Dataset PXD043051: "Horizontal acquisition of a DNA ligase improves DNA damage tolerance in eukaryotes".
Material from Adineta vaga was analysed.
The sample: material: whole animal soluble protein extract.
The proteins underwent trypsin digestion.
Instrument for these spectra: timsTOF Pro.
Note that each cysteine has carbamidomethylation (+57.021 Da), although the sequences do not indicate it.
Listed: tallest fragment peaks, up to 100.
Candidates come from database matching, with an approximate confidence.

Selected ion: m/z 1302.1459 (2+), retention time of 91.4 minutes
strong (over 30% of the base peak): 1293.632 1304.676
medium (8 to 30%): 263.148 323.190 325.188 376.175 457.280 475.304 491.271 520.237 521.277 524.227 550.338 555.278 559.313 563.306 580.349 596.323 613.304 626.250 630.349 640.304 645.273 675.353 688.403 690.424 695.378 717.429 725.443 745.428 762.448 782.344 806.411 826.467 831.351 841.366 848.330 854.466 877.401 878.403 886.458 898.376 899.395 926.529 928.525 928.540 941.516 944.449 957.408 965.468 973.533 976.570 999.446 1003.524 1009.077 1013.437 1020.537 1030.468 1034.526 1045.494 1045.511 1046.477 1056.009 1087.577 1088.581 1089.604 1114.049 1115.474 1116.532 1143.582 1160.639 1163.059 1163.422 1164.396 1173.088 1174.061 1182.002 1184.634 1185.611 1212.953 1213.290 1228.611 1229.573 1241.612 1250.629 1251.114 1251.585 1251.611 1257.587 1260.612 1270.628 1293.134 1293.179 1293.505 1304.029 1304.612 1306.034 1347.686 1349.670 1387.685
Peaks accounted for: 457.280 is b4-18, 675.353 is y5, 688.403 is b7, 717.429 is a8, 745.428 is b8, 877.401 is y7, 973.533 is b10, 1045.494 is y9, 1056.009 is y20-18^2+, 1087.577 is b11, 1163.059 is y22-18^2+, 1184.634 is b12, 1228.611 is y23^2+, 1293.134 is precursor-18^2+, 1293.632 is precursor-17^2+, 1347.686 is b13
Candidates: {"FLLTGGVGLDNPYPNPASDWLNDK": "90%"}
Chemical formula: C119H175N29O37
Theoretical neutral mass: 2602.2704 Da
Precursor mass error: +2.6 ppm
Cleavages seen: 10 of 23
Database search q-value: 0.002
Neutral mass: 2602.277 Da
Order taken from the database: L2-V7, L9-D10, P14-N15, P16-A17, S18-D19, W20-K24